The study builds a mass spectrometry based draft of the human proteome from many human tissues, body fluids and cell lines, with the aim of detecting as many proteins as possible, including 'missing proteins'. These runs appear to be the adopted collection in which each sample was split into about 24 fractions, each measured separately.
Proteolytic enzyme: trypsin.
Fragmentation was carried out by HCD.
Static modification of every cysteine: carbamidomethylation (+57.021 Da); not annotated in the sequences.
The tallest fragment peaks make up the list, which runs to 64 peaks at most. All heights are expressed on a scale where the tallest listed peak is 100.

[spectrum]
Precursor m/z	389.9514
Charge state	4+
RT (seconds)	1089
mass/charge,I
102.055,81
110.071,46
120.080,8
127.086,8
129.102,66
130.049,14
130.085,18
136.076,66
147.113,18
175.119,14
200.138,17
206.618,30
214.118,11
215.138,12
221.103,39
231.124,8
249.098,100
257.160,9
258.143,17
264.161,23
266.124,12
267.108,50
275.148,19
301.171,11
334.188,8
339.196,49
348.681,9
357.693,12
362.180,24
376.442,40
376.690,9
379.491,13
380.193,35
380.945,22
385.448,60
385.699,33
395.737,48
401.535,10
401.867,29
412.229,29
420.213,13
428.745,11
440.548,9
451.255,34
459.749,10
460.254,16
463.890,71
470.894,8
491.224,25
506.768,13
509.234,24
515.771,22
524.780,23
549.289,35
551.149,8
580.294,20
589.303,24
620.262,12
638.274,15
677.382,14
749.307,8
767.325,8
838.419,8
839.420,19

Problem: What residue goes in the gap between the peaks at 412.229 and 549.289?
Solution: Taking the difference yields 137.060, in agreement with histidine (H), residue mass 137.059.

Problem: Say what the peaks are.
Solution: 147.113 (y1 +K), 412.229 (y3 +HQ), 206.618 (y3^2+), 549.289 (y4 +H), 275.148 (y4^2+), 677.382 (y5 +K), 339.196 (y5^2+), 395.737 (y6^2+ +I), 264.161 (y6^3+), 460.254 (y7^2+ +E), 524.780 (y8^2+ +E), 589.303 (y9^2+ +E), 267.108 (b2 +EH), 380.193 (b3 +L), 509.234 (b4 +E), 638.274 (b5 +E), 767.325 (b6 +E), 470.894 (b11^3+), 129.102 (y1-18), 130.085 (y1-17), 257.160 (y2-18), 258.143 (y2-17), 451.255 (y7-18^2+), 515.771 (y8-18^2+), 580.294 (y9-18^2+), 249.098 (b2-18), 362.180 (b3-18), 491.224 (b4-18), 620.262 (b5-18), 749.307 (b6-18), 102.055 (a1), 385.448 (prec-18^4+), 266.124 (internal HQ), 110.071 (imm. H), 385.699 (prec-18^4+ iso1)

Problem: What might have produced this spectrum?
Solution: EHLEEEIKHHQK - 99%

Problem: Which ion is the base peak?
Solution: m/z 249.098 is labelled b2-18, which refers to the first 2 residues (EH), charge 1+ after loss of water.